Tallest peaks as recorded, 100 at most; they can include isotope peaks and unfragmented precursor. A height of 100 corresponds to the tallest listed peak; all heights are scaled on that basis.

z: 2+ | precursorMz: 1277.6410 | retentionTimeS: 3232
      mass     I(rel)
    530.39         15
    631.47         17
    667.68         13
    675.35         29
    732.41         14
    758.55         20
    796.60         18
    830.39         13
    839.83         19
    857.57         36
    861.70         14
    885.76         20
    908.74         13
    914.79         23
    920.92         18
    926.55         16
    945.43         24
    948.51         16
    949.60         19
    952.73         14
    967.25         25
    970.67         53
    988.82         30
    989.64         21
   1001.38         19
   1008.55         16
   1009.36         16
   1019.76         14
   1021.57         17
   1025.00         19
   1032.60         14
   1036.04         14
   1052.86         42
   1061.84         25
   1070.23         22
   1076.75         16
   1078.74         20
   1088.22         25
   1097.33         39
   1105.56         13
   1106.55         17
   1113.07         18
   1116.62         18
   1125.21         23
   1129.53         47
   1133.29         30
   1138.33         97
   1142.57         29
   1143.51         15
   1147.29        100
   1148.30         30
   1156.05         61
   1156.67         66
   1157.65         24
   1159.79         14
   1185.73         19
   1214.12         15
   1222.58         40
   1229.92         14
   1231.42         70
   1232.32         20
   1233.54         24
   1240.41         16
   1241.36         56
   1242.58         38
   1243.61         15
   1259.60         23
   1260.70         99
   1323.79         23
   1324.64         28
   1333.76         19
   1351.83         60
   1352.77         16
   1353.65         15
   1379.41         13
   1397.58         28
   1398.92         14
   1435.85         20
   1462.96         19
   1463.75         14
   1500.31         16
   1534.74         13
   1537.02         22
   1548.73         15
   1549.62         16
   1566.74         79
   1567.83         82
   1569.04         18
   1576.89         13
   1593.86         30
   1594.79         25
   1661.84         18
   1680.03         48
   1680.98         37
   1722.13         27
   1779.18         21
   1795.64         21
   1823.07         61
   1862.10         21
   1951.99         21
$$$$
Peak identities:
y8: 732.41
y14: 1351.83
y16 +SQ: 1566.74
y17 +I: 1680.03
y18 +V: 1779.18
b8: 675.35
b11 +TVI: 988.82
b14 +SQG: 1260.70
b17 +HPV: 1593.86
b18 +Q: 1722.13
b19 +T: 1823.07
y14-H2O: 1333.76
b9-H2O: 758.55
b10-H2O: 857.57
b11-H2O: 970.67
b13-H2O: 1185.73
b17-NH3: 1576.89
y21 2+ or b21 2+: 1019.76
y22 2+ or b22 2+: 1070.23
b11 iso1: 989.64
y14 iso1: 1352.77
y16 iso1: 1567.83
b17 iso1: 1594.79
y17 iso1: 1680.98
Suggested sequence: SASAVTGTTVISQGHPVQTQSTATPAG, probability 99%
Modifications: none; Chemical formula: C106H176N32O41; Calculated mass: 2553.2671 Da; Intensity explained: 32%; Bond coverage: 9 of 26; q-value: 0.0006; From protein: Lipoprotein (MXAN_7199, Q1CWB1); Position in protein: 203-229; Neutral mass: 2553.267 Da; Cleavage: one end was not made by the enzyme; Residues the ladder does not order: S1-T8, S12-Q13, H15-V17, Q20-G27

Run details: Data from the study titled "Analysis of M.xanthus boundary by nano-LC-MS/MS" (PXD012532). Material from Myxococcus xanthus DK 1622 was analysed. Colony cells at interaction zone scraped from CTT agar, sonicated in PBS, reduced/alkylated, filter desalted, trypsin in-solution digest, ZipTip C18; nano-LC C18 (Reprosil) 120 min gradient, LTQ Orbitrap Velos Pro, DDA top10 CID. Experimental condition: strain: DK1622; material: colony cells from interaction zone; medium: CTT agar (1.5%); pairing: wild type with wild type (non-boundary); genotype: wild type. The digesting enzyme was trypsin. Spectra were acquired by CID fragmentation; the instrument was LTQ Orbitrap Velos. Expect fragment mass errors of up to 0.5 m/z.